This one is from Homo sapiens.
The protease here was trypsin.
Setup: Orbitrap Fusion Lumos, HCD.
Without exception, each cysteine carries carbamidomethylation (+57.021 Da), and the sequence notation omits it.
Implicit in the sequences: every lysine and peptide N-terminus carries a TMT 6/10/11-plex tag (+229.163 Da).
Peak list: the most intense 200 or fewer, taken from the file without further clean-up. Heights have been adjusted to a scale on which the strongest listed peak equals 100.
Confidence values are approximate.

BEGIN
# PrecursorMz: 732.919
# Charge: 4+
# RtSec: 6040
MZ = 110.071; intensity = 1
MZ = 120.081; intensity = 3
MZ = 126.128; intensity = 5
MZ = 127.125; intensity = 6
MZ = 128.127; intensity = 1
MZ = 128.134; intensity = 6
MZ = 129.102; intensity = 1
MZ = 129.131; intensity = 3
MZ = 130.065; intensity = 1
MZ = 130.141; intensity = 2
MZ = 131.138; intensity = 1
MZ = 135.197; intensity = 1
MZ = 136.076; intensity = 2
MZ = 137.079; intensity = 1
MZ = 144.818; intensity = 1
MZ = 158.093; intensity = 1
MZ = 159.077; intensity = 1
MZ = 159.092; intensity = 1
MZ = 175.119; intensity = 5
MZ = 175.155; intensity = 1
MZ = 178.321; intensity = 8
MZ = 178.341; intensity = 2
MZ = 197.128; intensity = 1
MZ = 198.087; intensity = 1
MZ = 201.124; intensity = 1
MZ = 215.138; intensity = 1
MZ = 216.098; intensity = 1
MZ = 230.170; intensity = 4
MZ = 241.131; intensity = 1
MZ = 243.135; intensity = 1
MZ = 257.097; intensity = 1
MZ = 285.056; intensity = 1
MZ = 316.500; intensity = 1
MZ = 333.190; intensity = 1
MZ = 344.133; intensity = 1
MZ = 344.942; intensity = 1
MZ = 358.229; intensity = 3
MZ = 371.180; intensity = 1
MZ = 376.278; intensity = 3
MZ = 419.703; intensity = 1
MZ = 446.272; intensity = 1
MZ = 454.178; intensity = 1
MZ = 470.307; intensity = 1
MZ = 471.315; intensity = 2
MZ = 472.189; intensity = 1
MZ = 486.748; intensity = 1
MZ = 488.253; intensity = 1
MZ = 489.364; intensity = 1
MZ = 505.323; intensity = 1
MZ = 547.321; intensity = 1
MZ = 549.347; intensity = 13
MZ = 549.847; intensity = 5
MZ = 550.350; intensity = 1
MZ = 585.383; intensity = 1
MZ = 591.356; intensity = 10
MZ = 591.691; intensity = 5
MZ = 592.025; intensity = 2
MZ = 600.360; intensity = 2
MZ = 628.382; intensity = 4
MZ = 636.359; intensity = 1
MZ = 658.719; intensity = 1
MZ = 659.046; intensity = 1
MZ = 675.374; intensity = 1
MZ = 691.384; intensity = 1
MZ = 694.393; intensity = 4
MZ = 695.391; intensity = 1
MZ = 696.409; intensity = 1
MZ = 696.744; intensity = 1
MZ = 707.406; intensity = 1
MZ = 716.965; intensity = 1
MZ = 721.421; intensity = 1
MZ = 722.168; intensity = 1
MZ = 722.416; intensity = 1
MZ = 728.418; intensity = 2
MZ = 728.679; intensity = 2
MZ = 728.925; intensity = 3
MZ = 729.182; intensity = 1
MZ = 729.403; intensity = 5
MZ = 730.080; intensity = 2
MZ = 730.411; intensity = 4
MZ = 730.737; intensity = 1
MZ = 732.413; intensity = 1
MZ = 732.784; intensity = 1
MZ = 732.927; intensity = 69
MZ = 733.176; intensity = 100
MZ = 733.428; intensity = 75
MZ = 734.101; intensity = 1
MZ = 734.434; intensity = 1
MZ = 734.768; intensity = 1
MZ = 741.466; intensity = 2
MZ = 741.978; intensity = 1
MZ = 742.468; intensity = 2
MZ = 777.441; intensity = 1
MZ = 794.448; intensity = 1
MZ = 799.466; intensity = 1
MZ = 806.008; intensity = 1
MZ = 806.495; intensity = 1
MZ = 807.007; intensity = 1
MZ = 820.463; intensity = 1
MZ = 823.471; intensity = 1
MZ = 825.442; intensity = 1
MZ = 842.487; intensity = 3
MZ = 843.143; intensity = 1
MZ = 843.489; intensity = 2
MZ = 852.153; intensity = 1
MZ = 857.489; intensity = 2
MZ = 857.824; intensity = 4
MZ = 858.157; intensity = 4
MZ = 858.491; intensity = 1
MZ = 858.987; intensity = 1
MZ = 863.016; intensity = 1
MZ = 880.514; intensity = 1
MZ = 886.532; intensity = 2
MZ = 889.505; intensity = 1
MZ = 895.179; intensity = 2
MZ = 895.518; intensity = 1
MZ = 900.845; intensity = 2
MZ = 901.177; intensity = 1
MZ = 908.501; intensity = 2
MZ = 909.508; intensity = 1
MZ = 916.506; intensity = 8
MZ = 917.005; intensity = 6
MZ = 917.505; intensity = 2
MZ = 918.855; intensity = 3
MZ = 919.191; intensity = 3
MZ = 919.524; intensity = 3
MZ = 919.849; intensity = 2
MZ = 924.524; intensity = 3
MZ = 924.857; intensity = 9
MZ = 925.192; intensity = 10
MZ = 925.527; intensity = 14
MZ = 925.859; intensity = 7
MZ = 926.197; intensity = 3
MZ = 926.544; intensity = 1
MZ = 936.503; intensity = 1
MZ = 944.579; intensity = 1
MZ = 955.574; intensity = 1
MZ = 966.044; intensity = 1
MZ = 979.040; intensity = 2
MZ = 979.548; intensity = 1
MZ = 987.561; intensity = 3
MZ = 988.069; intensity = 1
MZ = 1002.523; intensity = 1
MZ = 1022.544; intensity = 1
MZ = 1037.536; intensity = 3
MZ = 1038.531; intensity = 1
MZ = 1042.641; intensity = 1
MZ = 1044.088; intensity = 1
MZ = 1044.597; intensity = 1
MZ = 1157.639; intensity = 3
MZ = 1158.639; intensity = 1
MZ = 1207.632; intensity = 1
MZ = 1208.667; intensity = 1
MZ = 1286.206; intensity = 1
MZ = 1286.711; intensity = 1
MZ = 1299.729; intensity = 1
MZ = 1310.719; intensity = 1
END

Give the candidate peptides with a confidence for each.
QLEELLSDMKADVTRLPATIAR (confidence 0.99)

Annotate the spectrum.
- 126.128: reporter
- 127.125: reporter
- 128.127: reporter
- 128.134: reporter
- 129.131: reporter
- 130.141: reporter
- 131.138: reporter
- 158.093: y1-NH3
- 175.119: y1
- 201.124: internal LS
- 230.170: whole tag
- 243.135: internal LE
- 358.229: b1
- 471.315: b2
- 549.347: y10++
- 549.847: y10++ isotope
- 550.350: y10++ 2nd isotope
- 591.356: y14+++
- 591.691: y14+++ isotope
- 592.025: y14+++ 2nd isotope
- 600.360: b3
- 628.382: y6
- 658.719: y16+++
- 675.374: internal DMKA
- 696.409: y17+++
- 696.744: y17+++ isotope
- 728.418: prec-H2O++++
- 728.679: prec-NH3++++
- 728.925: prec-NH3++++ isotope
- 729.182: prec-NH3++++ 2nd isotope
- 729.403: b4
- 730.080: b15+++
- 730.411: b15+++ isotope
- 732.927: prec++++
- 733.176: prec++++ isotope
- 733.428: prec++++ 2nd isotope
- 741.466: y7
- 742.468: y7 isotope
- 823.471: b10++
- 842.487: b5
- 843.489: b5 isotope
- 857.489: b19+++
- 857.824: b19+++ isotope
- 858.157: b19+++ 2nd isotope
- 858.491: b19+++ 3rd isotope
- 886.532: y14++
- 895.179: b20+++
- 895.518: b20+++ isotope
- 916.506: b12++
- 917.005: b12++ isotope
- 917.505: b12++ 2nd isotope
- 918.855: b21+++
- 919.191: b21+++ isotope
- 919.524: b21+++ 2nd isotope
- 955.574: b6
- 966.044: b13++
- 979.040: y16-NH3++
- 979.548: y16-NH3++ isotope
- 987.561: y16++
- 988.069: y16++ isotope
- 1044.088: y17++
- 1044.597: y17++ isotope
- 1157.639: b8
- 1158.639: b8 isotope

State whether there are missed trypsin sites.
The missed-cleavage count is 2, with no cut after K10 and R15.